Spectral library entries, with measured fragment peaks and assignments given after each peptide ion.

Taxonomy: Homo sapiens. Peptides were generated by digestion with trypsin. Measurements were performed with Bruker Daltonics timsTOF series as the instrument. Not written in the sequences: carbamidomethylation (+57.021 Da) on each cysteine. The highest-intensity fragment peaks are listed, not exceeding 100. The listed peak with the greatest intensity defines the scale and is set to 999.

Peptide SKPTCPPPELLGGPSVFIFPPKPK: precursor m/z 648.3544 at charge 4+
244.1647 / 28 y2
261.1583 / 47 internal FI
281.1242 / 38
283.6862 / 40 y5²⁺
298.1784 / 25
313.1881 / 28 b3
323.1706 / 35
323.2043 / 154 internal PPK
324.1522 / 48 internal PPE
340.1821 / 49 internal PEL
359.1354 / 60 internal PTC
370.2049 / 46
372.2563 / 37 y3
374.6549 / 28
376.1652 / 28
380.1896 / 97
384.6863 / 102 b7²⁺
393.2109 / 38
396.2197 / 25 b4-H2O
403.2327 / 28
421.2063 / 83 internal PPPE
424.2110 / 36 b8-H2O²⁺
426.2732 / 30
431.2258 / 38 internal PSVF
469.3091 / 166 y4
470.2708 / 87 internal FPPK
483.2474 / 93
483.2883 / 39
487.2307 / 39 internal KPTC
489.2359 / 40
493.2751 / 38
497.7322 / 61 b9²⁺
498.2330 / 64 b9²⁺+i
506.2954 / 46
511.2827 / 30
515.2241 / 81
517.2778 / 30
526.2958 / 26
527.2618 / 95
528.2506 / 28
534.2902 / 71 internal PPPEL
540.2712 / 37
540.7838 / 55
545.2670 / 58 b10-H2O²⁺
546.2664 / 79 a5
548.3557 / 48
554.2730 / 75 b10²⁺
556.2524 / 56 b5-H2O
557.2322 / 47 b5-NH3
559.2866 / 30
566.3624 / 999 y5
574.2631 / 291 b5
583.3248 / 33
601.3248 / 32
607.3438 / 56 internal PPELLG
612.2762 / 29
612.3484 / 30
629.3659 / 74
630.3579 / 55
636.3299 / 42
639.8311 / 28
640.3389 / 69
644.3151 / 30
657.3818 / 72 y12²⁺
658.3528 / 134
671.3124 / 91 b6
676.8940 / 32 y13-H2O²⁺
685.8887 / 202 y13²⁺
713.4308 / 483 y6
715.4466 / 44
742.4335 / 81 y14²⁺
742.9345 / 92 y14²⁺+i
751.3762 / 38 b15-NH3²⁺
752.3506 / 27
753.4207 / 29
768.3636 / 41 b7
779.3311 / 78
779.3648 / 26
795.4197 / 34
798.9739 / 87 y15²⁺
805.4125 / 62
826.5115 / 325 y7
851.4720 / 28
864.4254 / 27
875.4504 / 26
892.4157 / 64
912.0209 / 95 y17²⁺
918.5001 / 35
927.4866 / 39
960.5547 / 50 y18²⁺
961.0526 / 64 y18²⁺+i
973.5816 / 360 y8
976.4517 / 26 b9-H2O
994.4625 / 251 b9
1072.6508 / 74 y9
1107.5437 / 164 b10
1159.6804 / 30 y10
1220.6279 / 26 b11
1257.7437 / 27
1277.6450 / 31 b12
Estimated confidence: very high, 99%

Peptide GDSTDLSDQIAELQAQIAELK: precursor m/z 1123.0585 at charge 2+
331.2032 / 407
389.2359 / 629 y3
401.1760 / 310
412.2124 / 361
460.2772 / 999 y4
472.2386 / 305
485.2495 / 310
515.2635 / 379
530.2651 / 356
554.2197 / 610
561.2490 / 407
573.2587 / 546
573.3582 / 777 y5
591.2480 / 305
595.7783 / 416
617.2826 / 375
618.2589 / 310
654.3384 / 393
656.3495 / 333
666.3549 / 310
669.2551 / 356
675.3921 / 712
675.4673 / 629
681.4315 / 333
701.4227 / 472 y6
703.3858 / 494
706.3704 / 324
727.3243 / 296
734.3193 / 370
735.3630 / 448
761.3646 / 310
770.4278 / 296
770.4451 / 310
772.4459 / 675 y7
774.4540 / 472
788.4370 / 546
789.4288 / 305
791.3110 / 906 b8
803.4216 / 365
806.4332 / 351
818.4144 / 351
828.3853 / 328
828.3987 / 333
830.8860 / 370
844.3882 / 314
845.4508 / 365
847.3996 / 957
848.3820 / 411
850.4636 / 430
860.3950 / 536
876.4334 / 494
878.4604 / 328
885.4828 / 351 y16²⁺
900.5071 / 448 y8
900.5233 / 430
901.5184 / 744
902.4843 / 379
919.3475 / 467 b9
921.9698 / 338
924.4706 / 310
926.8940 / 425
944.0088 / 434
944.4974 / 703
951.9852 / 393
953.4430 / 356
956.9453 / 314
972.9528 / 328
978.4791 / 425
1013.6019 / 536 y9
1014.5701 / 421
1016.4278 / 324
1021.0048 / 310
1023.0081 / 324
1032.4454 / 536 b10
1033.4374 / 758
1033.6448 / 296
1035.4847 / 333
1039.0642 / 333
1040.4514 / 416
1049.4707 / 314
1092.5376 / 365
1103.4573 / 587
1105.5027 / 361
1106.0365 / 333
1107.0580 / 388
1114.0393 / 351
1114.0642 / 772 prec-H2O²⁺
1114.0966 / 301
1114.5884 / 476
1119.4059 / 305
1120.2965 / 356
1142.6183 / 301
1143.6387 / 393
1213.6626 / 407 y11
1215.6702 / 472
1296.6592 / 314
1312.2704 / 305
1330.6575 / 356
1345.6193 / 342 b13
1661.1447 / 305
Estimated confidence: very high, 99%